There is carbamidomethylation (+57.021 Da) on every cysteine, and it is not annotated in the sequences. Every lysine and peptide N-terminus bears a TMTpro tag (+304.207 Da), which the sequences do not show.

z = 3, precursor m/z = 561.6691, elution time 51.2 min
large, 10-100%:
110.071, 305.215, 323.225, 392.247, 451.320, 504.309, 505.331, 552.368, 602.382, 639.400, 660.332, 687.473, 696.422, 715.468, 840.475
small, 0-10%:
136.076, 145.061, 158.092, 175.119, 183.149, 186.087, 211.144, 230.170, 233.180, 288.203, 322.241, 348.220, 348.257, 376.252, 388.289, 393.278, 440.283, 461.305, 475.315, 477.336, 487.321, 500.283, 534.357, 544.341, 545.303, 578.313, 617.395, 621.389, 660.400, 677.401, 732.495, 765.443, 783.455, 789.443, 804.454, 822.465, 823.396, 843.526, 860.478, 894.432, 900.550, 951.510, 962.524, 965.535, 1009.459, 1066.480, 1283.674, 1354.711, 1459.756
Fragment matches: b2+ = 505.331, b4+ = 715.468, y1+ = 451.320, b3+ = 602.382, y2+ = 552.368, b1+ = 392.247, y6+ = 840.475, y4+ = 696.422, a4+ = 687.473, y3+ = 639.400, tag ion = 305.215, b2-H2O+ = 487.321, b5+ = 843.526, a2+ = 477.336, y5+ = 783.455, y6-H2O+ = 822.465, b6+ = 900.550, int. LP-CO = 183.149, y2-H2O+ = 534.357, int. QG = 186.087, int. GS = 145.061, int. LP = 211.144, y7-NH3+ = 951.510, y5-H2O+ = 765.443, y3-H2O+ = 621.389, int. QG-CO = 158.092
Top candidate: SLPLQGSGSTK 99%
PTMs: only the fixed ones
Elemental formula: C61[13C]14H129N15[15N]4O23
Calculated monoisotopic mass: 1681.9860 Da
Explained intensity: 65%
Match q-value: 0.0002
Species: Rattus norvegicus
Precursor neutral mass: 1681.985 Da

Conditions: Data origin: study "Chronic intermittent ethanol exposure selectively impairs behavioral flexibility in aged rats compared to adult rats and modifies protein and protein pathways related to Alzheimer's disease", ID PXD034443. organism=Rattus norvegicus. Recorded for this sample: material: hippocampus; time: aged (70 weeks old at start); tmt mix: ethanol gavage and water gavage rats; fraction: 12. Peptides were produced with trypsin as the protease. Acquisition was done on Q Exactive HF.